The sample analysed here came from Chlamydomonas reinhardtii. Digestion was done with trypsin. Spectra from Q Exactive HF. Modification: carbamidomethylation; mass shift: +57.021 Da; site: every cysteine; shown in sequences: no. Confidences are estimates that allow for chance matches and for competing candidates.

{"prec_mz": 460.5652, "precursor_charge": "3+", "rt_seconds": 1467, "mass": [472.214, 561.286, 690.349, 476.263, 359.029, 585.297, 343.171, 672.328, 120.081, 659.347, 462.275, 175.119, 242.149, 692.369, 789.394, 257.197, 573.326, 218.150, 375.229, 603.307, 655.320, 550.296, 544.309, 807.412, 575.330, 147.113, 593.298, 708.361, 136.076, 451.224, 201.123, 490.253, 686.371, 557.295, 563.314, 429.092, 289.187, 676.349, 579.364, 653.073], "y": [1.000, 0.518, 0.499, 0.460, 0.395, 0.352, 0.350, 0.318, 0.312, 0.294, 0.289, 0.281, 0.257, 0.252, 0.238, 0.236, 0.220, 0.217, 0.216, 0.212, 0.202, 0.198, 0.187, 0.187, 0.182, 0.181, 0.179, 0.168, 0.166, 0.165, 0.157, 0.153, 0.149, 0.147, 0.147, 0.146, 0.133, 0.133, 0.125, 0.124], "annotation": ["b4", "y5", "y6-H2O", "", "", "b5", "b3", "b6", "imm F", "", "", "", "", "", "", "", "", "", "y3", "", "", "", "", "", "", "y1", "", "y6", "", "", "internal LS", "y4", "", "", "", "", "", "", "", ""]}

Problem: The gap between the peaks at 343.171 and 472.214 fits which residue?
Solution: Delta = 129.043; match: glutamate (E) (residue mass 129.043).

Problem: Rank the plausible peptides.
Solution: RADELSFADVEK, probability 0.99

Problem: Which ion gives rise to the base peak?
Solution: What appears at m/z 472.214 is b4, namely the first 4 residues (RADE), charge 1+.